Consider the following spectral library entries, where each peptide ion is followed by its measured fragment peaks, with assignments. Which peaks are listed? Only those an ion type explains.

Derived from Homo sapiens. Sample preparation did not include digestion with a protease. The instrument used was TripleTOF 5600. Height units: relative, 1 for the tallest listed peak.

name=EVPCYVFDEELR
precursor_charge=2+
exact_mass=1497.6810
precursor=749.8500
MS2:
(288.2040,0.09) y2
(362.1700,0.09) int VFD
(364.1340,0.30) int PCY
(417.2460,0.11) y3
(546.2890,0.42) y4
(635.7860,0.37) y10(2+)
(661.3140,0.10) y5
(808.3870,0.64) y6
(907.4640,0.44) y7
(1070.5229,0.31) y8
(1173.5310,0.60) y9
(1270.5900,1.00) y10
Assignment confidence: high